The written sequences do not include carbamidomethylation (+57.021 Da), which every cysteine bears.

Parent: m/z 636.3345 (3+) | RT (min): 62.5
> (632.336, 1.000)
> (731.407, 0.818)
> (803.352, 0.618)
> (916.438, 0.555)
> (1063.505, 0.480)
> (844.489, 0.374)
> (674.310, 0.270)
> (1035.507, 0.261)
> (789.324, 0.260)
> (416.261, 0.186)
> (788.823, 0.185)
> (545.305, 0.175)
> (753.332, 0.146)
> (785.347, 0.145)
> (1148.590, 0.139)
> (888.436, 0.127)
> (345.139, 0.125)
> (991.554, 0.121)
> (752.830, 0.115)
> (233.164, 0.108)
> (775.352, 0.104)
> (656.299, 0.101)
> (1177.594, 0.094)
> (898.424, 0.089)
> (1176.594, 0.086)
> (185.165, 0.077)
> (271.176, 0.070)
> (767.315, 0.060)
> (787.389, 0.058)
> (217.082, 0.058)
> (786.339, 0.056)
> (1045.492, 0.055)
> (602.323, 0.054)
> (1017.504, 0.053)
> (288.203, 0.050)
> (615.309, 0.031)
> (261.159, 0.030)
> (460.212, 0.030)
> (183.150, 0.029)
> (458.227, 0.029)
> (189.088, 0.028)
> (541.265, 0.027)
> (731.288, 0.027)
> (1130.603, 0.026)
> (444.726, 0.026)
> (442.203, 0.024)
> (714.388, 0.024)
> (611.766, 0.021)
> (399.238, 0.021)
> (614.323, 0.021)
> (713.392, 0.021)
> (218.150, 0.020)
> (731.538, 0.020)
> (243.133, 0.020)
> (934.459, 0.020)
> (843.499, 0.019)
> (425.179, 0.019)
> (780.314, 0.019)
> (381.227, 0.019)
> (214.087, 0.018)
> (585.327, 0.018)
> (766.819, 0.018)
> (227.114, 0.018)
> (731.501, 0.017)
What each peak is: 288.203 [y(2) +LR], 416.261 [y(3) +Q], 545.305 [y(4) +E], 632.336 [y(5) +S], 731.407 [y(6) +V], 844.489 [y(7) +L], 991.554 [y(8) +F], 217.082 [b(2) +ES], 460.212 [b(4) +SR], 674.310 [b(6) +VD], 803.352 [b(7) +E], 916.438 [b(8) +L], 1063.505 [b(9) +F], 1176.594 [b(10) +L], 271.176 [y(2)-NH3], 399.238 [y(3)-NH3], 614.323 [y(5)-H2O], 615.309 [y(5)-NH3], 713.392 [y(6)-H2O], 442.203 [b(4)-H2O], 656.299 [b(6)-H2O], 785.347 [b(7)-H2O], 898.424 [b(8)-H2O], 1045.492 [b(9)-H2O], 189.088 [a(2)], 888.436 [a(8)], 1035.507 [a(9)], 1148.590 [a(10)], 233.164 [internal LF-CO], 243.133 [internal EL], 261.159 [internal LF], 345.139 [internal SEQ], 458.227 [internal SEQL], 1177.594 [b(10) 13C]
Putative IDs:
1) ESSRVDELFLVSEQLR, probability 99%
Calculated monoisotopic mass: 1905.9796 Da
Mass error: +1.1 ppm
Intensity explained: 80%
Bond coverage: 11 of 15
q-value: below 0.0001
Protein's organism: Leishmania mexicana
Observed mass: 1905.982 Da

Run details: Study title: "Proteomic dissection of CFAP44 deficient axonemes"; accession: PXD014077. Sample from Leishmania mexicana MHOM/GT/2001/U1103. Protease for the digest: trypsin. How were the spectra acquired? On Q Exactive, using HCD.